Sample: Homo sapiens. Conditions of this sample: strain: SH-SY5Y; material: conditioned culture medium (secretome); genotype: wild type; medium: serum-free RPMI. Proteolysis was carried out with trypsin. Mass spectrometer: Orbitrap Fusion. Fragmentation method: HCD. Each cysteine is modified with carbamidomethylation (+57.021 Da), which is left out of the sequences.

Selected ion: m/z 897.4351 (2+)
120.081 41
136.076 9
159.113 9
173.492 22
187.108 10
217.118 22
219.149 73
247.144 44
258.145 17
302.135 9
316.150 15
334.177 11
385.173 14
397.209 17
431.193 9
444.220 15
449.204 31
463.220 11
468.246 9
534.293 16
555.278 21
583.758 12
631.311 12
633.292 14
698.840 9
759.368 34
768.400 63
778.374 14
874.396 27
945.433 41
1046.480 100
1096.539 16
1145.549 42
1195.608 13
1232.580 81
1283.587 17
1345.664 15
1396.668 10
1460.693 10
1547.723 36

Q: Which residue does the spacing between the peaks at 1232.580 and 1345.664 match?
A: Measured gap 113.084 versus residue mass 113.084: a match to leucine or isoleucine (L/I).

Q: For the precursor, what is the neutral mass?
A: Taking the proton mass 1.00728 off the m/z and then multiplying by 2 gives 1792.856 Da.

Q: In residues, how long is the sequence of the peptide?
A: 17 amino acid residues.

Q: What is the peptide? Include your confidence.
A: FVSDLSVTADGFSASYK
Assignment confidence: 0.99

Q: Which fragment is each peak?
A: 120.081 -> Imm-F | 136.076 -> Imm-Y | 159.113 -> internal VS-28 | 187.108 -> internal VS | 219.149 -> a2 | 247.144 -> b2 | 302.135 -> internal VSD | 316.150 -> internal SDL | 334.177 -> b3 | 397.209 -> y3 | 431.193 -> b4-18 | 449.204 -> b4 | 468.246 -> y4 | 555.278 -> y5 | 631.311 -> b6-18 | 759.368 -> y7 | 874.396 -> y8 | 945.433 -> y9 | 1046.480 -> y10 | 1145.549 -> y11 | 1232.580 -> y12 | 1345.664 -> y13 | 1460.693 -> y14 | 1547.723 -> y15

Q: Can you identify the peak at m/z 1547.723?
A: The signal at m/z 1547.723 is annotated y15: the last 15 residues (SDLSVTADGFSASYK), charge 1+.

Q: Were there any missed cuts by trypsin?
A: No site was missed.

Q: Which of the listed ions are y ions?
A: y3, y4, y5, y7, y8, y9, y10, y11, y12, y13, y14 and y15.